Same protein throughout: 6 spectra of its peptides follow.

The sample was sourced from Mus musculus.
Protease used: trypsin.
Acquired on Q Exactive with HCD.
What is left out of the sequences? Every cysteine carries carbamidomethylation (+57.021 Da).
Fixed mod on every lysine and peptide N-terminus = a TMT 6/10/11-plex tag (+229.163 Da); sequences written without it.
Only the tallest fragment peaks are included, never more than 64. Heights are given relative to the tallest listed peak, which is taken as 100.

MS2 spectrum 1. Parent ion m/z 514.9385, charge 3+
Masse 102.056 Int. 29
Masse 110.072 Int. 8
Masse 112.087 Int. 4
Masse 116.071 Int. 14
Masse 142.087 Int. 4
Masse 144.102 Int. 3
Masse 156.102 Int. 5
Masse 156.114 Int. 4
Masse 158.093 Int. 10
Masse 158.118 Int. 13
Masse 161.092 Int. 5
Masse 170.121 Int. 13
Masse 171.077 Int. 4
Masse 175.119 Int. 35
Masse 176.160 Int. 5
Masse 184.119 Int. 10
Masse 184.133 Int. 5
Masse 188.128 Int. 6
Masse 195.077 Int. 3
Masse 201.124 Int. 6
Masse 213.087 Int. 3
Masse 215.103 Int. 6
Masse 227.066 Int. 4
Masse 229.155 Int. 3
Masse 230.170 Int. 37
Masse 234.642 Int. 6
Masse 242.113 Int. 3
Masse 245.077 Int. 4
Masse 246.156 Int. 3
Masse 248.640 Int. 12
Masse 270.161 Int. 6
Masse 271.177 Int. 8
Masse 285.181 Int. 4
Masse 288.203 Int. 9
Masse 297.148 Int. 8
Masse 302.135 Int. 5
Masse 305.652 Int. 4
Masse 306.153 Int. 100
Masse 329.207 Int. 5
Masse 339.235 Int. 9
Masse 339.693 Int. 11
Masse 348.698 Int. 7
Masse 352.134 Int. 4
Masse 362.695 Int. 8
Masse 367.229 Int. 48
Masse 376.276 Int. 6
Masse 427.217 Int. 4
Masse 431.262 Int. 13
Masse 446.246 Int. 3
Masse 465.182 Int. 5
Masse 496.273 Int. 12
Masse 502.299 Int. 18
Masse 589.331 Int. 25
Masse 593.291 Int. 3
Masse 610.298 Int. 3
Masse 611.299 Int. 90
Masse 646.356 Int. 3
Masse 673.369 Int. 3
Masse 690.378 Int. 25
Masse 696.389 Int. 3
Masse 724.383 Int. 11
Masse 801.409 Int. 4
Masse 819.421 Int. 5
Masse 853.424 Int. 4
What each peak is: y1 (175.119) | y2 (288.203) | y3 (431.262) | y4 (502.299) | y5 (589.331) | y6 (690.378) | y7 (819.421) | b1 (367.229) | b1++ (184.119) | b2 (496.273) | b2++ (248.640) | b3 (611.299) | b3++ (306.153) | b4 (724.383) | b4++ (362.695) | b5 (853.424) | b5++ (427.217) | y1-NH3 (158.093) | y2-NH3 (271.177) | y7-H2O (801.409) | b3-H2O (593.291) | b3-H2O++ (297.148) | a1 (339.235) | a4 (696.389) | int(AE(+14.02)) (215.103) | int(ED-H2O) (227.066) | int(ED) (245.077) | int(SAE(+14.02)) (302.135) | imm. E (102.056) | imm. H (110.072) | imm. R-NH3 (112.087) | tag ion (230.170)
Likeliest peptide: HEDLETSAE(+14.02)LR
Match confidence: 90%

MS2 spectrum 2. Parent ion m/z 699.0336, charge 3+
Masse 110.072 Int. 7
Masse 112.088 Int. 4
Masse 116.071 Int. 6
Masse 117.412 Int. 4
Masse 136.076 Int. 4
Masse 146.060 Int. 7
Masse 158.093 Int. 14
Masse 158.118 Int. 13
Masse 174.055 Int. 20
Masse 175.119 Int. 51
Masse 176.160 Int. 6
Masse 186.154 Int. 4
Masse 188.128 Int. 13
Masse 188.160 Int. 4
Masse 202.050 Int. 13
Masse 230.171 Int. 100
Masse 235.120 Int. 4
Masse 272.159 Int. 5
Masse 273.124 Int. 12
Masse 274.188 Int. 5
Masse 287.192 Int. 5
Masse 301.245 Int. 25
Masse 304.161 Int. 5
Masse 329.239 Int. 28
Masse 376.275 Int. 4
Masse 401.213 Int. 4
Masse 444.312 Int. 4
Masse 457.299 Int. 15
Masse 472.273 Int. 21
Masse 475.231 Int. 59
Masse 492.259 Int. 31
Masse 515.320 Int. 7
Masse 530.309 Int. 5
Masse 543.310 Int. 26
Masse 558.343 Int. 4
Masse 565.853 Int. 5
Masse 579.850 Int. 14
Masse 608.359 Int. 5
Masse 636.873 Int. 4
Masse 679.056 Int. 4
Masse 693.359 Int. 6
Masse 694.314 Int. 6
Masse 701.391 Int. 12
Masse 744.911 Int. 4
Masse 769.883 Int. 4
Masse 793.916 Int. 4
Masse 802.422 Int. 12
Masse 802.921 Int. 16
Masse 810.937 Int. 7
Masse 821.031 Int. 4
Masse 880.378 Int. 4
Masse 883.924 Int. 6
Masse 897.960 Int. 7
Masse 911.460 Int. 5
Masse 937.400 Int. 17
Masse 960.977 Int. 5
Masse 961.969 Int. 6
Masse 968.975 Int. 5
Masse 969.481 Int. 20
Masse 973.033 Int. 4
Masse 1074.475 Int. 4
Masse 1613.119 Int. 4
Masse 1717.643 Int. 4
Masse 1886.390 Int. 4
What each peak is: y1 (175.119) | y2 (274.188) | y3 (492.259) | y5 (694.314) | y7 (880.378) | y8 (937.400) | y13++ (883.924) | b1 (329.239) | b2 (457.299) | b3 (558.343) | b5++ (515.320) | b6++ (579.850) | b7++ (608.359) | b8++ (636.873) | b9++ (701.391) | b10++ (744.911) | b11++ (802.422) | b12++ (911.460) | b13++ (960.977) | y1-NH3 (158.093) | y3-NH3 (475.231) | b11-NH3++ (793.916) | a1 (301.245) | precursor-NH3+++ (693.359) | imm. R-NH3 (112.088) | tag ion (230.171) | b11++ 13C (802.921)
Likeliest peptide: VQTKNEGGESDW(+31.99)VR
Match confidence: 90%

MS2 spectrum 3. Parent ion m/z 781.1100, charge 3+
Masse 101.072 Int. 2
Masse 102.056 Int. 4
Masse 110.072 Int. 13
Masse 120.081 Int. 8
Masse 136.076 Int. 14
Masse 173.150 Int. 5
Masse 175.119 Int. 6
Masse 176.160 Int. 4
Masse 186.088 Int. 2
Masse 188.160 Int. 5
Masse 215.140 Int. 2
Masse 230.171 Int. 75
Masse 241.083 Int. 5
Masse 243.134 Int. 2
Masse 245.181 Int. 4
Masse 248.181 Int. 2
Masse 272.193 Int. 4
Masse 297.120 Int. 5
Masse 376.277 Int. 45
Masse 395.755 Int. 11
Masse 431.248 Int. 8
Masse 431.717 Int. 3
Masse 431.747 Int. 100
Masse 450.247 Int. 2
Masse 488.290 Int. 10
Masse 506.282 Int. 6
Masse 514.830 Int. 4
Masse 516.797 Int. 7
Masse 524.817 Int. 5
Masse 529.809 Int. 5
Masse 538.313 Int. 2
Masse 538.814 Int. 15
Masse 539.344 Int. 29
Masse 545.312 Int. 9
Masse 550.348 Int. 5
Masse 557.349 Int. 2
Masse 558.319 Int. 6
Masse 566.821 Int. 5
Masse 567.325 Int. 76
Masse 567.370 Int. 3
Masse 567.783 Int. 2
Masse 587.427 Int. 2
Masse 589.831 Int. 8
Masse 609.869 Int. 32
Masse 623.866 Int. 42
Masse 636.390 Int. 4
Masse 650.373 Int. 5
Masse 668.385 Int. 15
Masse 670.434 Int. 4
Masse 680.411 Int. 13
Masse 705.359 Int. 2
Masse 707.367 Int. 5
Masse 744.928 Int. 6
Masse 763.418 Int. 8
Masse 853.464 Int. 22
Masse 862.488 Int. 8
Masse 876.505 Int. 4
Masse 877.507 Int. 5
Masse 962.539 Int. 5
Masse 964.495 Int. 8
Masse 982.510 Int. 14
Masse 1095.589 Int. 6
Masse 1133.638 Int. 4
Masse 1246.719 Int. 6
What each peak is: y1 (376.277) | y2 (539.344) | y3 (668.385) | y5 (853.464) | y6 (982.510) | y7 (1095.589) | b1 (587.427) | b3 (862.488) | b3++ (431.747) | b4++ (488.290) | b5++ (538.814) | b6 (1133.638) | b6++ (567.325) | b7 (1246.719) | b7++ (623.866) | b8++ (680.411) | b9++ (744.928) | y3-H2O (650.373) | y6-H2O (964.495) | b5-H2O++ (529.809) | b6-H2O++ (558.319) | int(GQ) (186.088) | int(IT) (215.140) | int(IE) (243.134) | imm. Q (101.072) | imm. E (102.056) | imm. Y (136.076) | tag ion (230.171)
Likeliest peptide: KCDITGLIEGQEYK
Match confidence: 99%

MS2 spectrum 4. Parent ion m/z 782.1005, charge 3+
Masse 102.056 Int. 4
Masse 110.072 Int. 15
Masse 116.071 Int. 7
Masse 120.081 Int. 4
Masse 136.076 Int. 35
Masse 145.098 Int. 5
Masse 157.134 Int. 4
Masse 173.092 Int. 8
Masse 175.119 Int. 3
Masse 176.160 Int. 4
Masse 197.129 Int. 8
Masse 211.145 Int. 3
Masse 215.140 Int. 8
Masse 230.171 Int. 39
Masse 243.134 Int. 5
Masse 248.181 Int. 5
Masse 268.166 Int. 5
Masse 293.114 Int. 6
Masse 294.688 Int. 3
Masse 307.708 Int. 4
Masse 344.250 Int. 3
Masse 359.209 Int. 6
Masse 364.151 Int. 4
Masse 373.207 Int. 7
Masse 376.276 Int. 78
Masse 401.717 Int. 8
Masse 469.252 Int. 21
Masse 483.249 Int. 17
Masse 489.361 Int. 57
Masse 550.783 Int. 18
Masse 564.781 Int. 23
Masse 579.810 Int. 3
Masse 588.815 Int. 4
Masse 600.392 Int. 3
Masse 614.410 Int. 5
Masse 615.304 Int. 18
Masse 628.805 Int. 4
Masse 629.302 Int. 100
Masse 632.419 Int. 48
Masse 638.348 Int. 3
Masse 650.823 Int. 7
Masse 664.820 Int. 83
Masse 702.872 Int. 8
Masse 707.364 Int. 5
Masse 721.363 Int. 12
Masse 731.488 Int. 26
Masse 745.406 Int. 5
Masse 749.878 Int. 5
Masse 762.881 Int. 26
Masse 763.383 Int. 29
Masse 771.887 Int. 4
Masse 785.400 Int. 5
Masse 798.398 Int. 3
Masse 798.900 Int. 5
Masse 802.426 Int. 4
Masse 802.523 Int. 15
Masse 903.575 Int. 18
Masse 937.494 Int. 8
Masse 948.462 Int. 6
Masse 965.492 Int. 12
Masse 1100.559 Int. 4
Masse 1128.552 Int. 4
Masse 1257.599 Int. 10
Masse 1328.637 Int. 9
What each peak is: y1 (376.276) | y2 (489.361) | y3 (632.419) | y4 (731.488) | y5 (802.523) | y6 (903.575) | b4 (745.406) | b4++ (373.207) | b5 (802.426) | b5++ (401.717) | b6 (965.492) | b6++ (483.249) | b7 (1128.552) | b7++ (564.781) | b8 (1257.599) | b8++ (629.302) | b9 (1328.637) | b9++ (664.820) | b10++ (721.363) | b11++ (771.887) | y3-H2O (614.410) | y3-H2O++ (307.708) | b5-NH3 (785.400) | b6-NH3 (948.462) | b11-H2O++ (762.881) | b12-H2O++ (798.398) | b12-NH3++ (798.900) | a6 (937.494) | a7 (1100.559) | int(TA-CO) (145.098) | int(TA) (173.092) | int(IT-H2O) (197.129) | int(IT) (215.140) | int(VE(+14.02)) (243.134) | int(YE) (293.114) | int(YEA) (364.151) | imm. E (102.056) | imm. Y (136.076) | tag ion (230.171) | b11-H2O++ 13C (763.383)
Likeliest peptide: RTEEGYYEAITAVE(+14.02)LK
Match confidence: 90%

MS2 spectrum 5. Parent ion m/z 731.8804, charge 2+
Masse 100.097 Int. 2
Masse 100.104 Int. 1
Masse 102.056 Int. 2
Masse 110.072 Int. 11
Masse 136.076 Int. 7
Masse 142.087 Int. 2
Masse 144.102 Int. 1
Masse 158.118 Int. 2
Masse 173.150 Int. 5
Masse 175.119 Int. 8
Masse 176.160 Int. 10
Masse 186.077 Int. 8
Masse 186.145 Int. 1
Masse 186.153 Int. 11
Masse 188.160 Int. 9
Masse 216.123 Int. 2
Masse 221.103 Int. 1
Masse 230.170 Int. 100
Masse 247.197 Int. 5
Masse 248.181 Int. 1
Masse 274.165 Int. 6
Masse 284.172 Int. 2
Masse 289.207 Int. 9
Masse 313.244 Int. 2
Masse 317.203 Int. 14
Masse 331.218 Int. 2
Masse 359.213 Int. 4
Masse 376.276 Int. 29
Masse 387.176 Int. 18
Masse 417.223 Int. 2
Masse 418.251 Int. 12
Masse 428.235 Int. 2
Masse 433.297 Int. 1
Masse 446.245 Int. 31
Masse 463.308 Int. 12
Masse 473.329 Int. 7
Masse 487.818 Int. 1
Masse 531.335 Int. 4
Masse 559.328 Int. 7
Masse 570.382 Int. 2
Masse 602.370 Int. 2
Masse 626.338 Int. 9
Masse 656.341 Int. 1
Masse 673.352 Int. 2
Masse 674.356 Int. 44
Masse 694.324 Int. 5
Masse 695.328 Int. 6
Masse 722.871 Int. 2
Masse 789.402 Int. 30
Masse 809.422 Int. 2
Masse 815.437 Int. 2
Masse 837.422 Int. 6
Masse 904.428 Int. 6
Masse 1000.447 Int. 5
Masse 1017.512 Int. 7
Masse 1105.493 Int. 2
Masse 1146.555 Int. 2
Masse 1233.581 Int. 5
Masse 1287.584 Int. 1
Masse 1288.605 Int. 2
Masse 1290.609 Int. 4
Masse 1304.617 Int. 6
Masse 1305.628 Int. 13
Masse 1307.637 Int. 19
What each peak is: y1 (376.276) | y2 (463.308) | y3 (626.338) | y4 (789.402) | y5 (904.428) | y6 (1017.512) | y7 (1146.555) | b1 (317.203) | b2 (446.245) | b3 (559.328) | b4 (674.356) | b5 (837.422) | b6 (1000.447) | b2-H2O (428.235) | b4-H2O (656.341) | a1 (289.207) | a2 (418.251) | a3 (531.335) | a5 (809.422) | precursor-H2O++ (722.871) | imm. E (102.056) | imm. Y (136.076) | tag ion (230.170)
Likeliest peptide: SELDYM(+31.99)SK
Match confidence: 90%

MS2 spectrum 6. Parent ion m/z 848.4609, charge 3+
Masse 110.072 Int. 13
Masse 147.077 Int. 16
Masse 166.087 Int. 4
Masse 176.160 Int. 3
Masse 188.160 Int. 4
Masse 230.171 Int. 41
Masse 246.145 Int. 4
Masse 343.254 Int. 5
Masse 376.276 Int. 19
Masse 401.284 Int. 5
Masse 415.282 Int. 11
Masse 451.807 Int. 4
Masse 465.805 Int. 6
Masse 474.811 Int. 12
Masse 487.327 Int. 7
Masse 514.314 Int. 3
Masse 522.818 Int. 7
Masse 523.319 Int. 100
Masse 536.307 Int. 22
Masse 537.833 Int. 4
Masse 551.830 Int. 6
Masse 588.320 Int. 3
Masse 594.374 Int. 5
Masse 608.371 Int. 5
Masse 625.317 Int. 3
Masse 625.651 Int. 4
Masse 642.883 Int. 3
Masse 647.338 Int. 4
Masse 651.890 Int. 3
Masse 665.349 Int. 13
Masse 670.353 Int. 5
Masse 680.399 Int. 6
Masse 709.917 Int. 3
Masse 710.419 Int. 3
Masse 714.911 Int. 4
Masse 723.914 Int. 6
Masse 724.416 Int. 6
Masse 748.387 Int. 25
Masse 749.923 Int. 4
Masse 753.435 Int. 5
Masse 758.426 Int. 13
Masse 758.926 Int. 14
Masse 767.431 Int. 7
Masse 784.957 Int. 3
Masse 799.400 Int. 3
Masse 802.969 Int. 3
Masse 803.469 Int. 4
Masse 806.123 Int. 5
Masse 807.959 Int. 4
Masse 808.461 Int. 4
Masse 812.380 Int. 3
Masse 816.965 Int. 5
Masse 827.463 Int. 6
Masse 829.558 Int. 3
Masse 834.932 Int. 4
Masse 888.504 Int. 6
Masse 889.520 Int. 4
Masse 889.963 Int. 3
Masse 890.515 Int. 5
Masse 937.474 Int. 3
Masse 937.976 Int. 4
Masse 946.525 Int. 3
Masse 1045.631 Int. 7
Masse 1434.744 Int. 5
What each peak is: y1 (376.276) | y2 (536.307) | y3 (665.349) | y4 (812.380) | b1 (343.254) | b3 (829.558) | b3++ (415.282) | b4++ (465.805) | b5 (1045.631) | b5++ (523.319) | b6++ (551.830) | b7++ (608.371) | b8++ (651.890) | b9++ (680.399) | b10++ (723.914) | b11++ (767.431) | b12++ (816.965) | y3-H2O (647.338) | y4-CH4SO (748.387) | y6-CH4SO (946.525) | y12-CH4SO (1434.744) | b5-H2O++ (514.314) | b8-H2O++ (642.883) | b10-H2O++ (714.911) | b11-H2O++ (758.426) | b12-H2O++ (807.959) | tag ion (230.171) | b10++ 13C (724.416) | b11-H2O++ 13C (758.926) | b12-H2O++ 13C (808.461)
Likeliest peptide: LKETN(+0.98)GLSGSSVVM(+15.99)ECK
Match confidence: 99%

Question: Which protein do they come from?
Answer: Titin (Ttn, A2ASS6).